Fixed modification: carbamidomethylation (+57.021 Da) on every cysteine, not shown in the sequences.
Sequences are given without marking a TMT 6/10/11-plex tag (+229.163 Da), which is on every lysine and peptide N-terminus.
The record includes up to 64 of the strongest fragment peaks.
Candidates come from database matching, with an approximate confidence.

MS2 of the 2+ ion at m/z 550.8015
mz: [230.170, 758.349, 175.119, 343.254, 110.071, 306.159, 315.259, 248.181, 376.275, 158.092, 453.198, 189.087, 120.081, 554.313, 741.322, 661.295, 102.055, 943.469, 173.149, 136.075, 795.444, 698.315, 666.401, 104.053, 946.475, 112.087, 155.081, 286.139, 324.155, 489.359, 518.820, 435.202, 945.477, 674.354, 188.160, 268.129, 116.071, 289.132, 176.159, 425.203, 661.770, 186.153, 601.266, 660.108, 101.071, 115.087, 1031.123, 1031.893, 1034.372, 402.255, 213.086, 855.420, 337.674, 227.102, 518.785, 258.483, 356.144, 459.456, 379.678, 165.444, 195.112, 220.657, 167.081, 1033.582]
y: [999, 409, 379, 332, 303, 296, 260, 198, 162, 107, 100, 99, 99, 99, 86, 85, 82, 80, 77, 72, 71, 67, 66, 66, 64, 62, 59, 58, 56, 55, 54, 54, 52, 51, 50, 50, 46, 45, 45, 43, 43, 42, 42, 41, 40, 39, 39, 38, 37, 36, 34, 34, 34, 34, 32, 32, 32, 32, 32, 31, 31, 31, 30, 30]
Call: IPPEEMR
Posterior probability: 80%
Alternative assignments: LPPEEMR - 15%
I/L variants: identical fragment masses.
Precursor neutral mass: 1099.588 Da
Assignments (top candidate):
| m/z | ion |
|---|---|
| 230.170 | tag ion |
| 758.349 | y6 |
| 175.119 | y1 |
| 343.254 | b1 |
| 306.159 | y2 |
| 315.259 | a1 |
| 158.092 | y1-NH3 |
| 453.198 | internal PPEE |
| 741.322 | y6-NH3 |
| 661.295 | y5 |
| 102.055 | E immonium |
| 795.444 | b5 |
| 666.401 | b4 |
| 104.053 | M immonium |
| 112.087 | R-NH3 immonium |
| 324.155 | internal PPE |
| 435.202 | y3 |
| 289.132 | y2-NH3 |
| 356.144 | internal PEE |
| 379.678 | y6++ |

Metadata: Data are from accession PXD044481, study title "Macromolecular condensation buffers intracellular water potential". The origin of the sample is Mus musculus. Protease for the digest: trypsin. Setup: Q Exactive, HCD.